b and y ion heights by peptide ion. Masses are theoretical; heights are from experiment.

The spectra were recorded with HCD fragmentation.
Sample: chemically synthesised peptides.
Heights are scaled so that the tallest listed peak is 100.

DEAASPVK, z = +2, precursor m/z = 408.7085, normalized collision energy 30
• 147.113;19.0 [y1]
• 245.077;52.0 [b2]
• 246.181;3.0 [y2]
• 316.114;9.0 [b3]
• 343.234;44.0 [y3]
• 430.266;22.0 [y4]
• 501.303;30.0 [y5]
• 572.340;100.0 [y6]

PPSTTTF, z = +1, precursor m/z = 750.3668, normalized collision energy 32
• 195.113;31.0 [b2]
• 267.134;32.0 [y2]
• 282.145;55.0 [b3]
• 383.193;63.0 [b4]
• 484.240;42.0 [b5]
• 585.288;41.0 [b6]
• 653.314;100.0 [y6]

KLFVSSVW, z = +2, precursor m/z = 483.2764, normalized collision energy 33
• 205.097;100.0 [y1]
• 242.186;4.0 [b2]
• 304.166;8.0 [y2]
• 389.255;6.0 [b3]
• 488.323;13.0 [b4]
• 575.355;7.0 [b5]
• 662.387;26.0 [b6]
• 761.456;27.0 [b7]

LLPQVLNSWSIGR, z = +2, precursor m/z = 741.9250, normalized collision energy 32
• 175.119;3.0 [y1]
• 227.175;7.0 [b2]
• 232.140;10.0 [y2]
• 345.224;4.0 [y3]
• 432.257;12.0 [y4]
• 452.287;1.0 [b4]
• 551.355;3.0 [b5]
• 580.315;3.0 [y10^2]
• 618.336;13.0 [y5]
• 628.841;100.0 [y11^2]
• 685.383;2.0 [y12^2]
• 705.368;18.0 [y6]
• 819.411;37.0 [y7]
• 932.495;55.0 [y8]
• 1031.563;54.0 [y9]
• 1159.622;12.0 [y10]
• 1256.675;26.0 [y11]

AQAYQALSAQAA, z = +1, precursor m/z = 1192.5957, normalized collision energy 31
• 200.103;72.0 [b2]
• 271.140;100.0 [b3]
• 434.203;90.0 [b4]
• 562.262;38.0 [b5]
• 633.299;70.0 [b6]
• 746.383;34.0 [b7]
• 833.415;16.0 [b8]
• 904.452;20.0 [b9]
• 1103.548;7.0 [b11]

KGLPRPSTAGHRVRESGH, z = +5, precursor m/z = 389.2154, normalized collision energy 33
• 156.077;14.0 [y1]
• 213.098;1.0 [y2]
• 293.141;1.0 [y5^2]
• 300.130;1.0 [y3]
• 402.874;1.0 [y11^3]
• 431.885;1.0 [y12^3]
• 464.236;4.0 [y13^3]
• 516.270;3.0 [y14^3]
• 517.766;3.0 [y9^2]
• 548.621;100.0 [y15^3]
• 553.284;3.0 [y10^2]
• 603.808;2.0 [y11^2]
• 647.324;5.0 [y12^2]
• 695.850;11.0 [y13^2]

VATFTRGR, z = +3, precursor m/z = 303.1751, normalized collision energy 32
• 171.113;9.7 [b2]
• 175.119;100.0 [y1]
• 194.624;3.2 [y3^2]
• 232.140;26.9 [y2]
• 245.148;8.6 [y4^2]
• 318.682;23.7 [y5^2]
• 369.206;47.3 [y6^2]
• 404.725;74.2 [y7^2]
• 489.289;8.6 [y4]
• 636.358;7.5 [y5]
• 737.405;3.2 [y6]

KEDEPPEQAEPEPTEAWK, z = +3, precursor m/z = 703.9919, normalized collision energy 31
• 147.113;5.0 [y1]
• 258.145;3.0 [b2]
• 300.137;2.0 [b5^2]
• 333.192;7.0 [y2]
• 348.664;5.0 [b6^2]
• 366.190;9.0 [y6^2]
• 373.172;4.0 [b3]
• 404.229;8.0 [y3]
• 413.185;10.0 [b7^2]
• 477.214;10.0 [b8^2]
• 479.237;31.0 [y8^2]
• 502.214;26.0 [b4]
• 512.733;21.0 [b9^2]
• 533.272;5.0 [y4]
• 577.254;4.0 [b10^2]
• 599.267;21.0 [b5]
• 634.320;6.0 [y5]
• 696.320;3.0 [b6]
• 731.372;72.0 [y6]
• 804.881;4.0 [y14^2]
• 825.362;29.0 [b7]
• 860.415;6.0 [y7]
• 953.421;16.0 [b8]
• 957.468;100.0 [y8]
• 1024.458;14.0 [b9]
• 1086.510;6.0 [y9]
• 1153.501;18.0 [b10]
• 1157.547;6.0 [y10]